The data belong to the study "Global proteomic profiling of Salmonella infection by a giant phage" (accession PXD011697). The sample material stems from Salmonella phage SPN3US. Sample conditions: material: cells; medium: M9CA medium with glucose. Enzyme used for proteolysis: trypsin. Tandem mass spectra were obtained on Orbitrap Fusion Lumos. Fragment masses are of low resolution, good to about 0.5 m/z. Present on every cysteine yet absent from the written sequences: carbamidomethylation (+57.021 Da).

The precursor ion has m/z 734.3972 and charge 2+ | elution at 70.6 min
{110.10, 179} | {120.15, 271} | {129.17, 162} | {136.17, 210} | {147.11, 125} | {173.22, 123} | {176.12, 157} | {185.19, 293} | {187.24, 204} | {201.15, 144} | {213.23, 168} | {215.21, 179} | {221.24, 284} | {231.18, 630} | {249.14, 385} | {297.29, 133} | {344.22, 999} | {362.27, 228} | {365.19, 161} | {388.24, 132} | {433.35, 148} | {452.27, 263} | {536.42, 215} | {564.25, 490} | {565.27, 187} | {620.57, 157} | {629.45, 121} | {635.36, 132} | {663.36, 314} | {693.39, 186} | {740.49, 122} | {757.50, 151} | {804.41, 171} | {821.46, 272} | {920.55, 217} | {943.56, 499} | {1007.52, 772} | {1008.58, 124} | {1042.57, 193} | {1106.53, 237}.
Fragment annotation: 147.11 [y1], 365.19 [y3], 452.27 [y4], 693.39 [y6], 821.46 [y7], 920.55 [y8], 1007.52 [y9], 1106.53 [y10], 249.14 [b2], 362.27 [b3], 129.17 [y1-H2O], 201.15 [y2-NH3], 804.41 [y7-NH3], 231.18 [b2-H2O], 344.22 [b3-H2O], 629.45 [b6-H2O], 757.50 [b7-H2O], 221.24 [a2], 433.35 [a4], 1008.58 [y9 13C]
Possible sequences:
#1 FTLVSVQQLSM[+15.9949]AK (prob. 0.99)
Chemical formula: C65H110N16O20S
Calculated mass: 1466.7803 Da
Precursor error: -0.3 ppm
Matched intensity: 57%
Bond coverage: 9 of 12
Measured neutral mass: 1466.780 Da
Order taken from the database: F1-T2, Q8-L9, M11-A12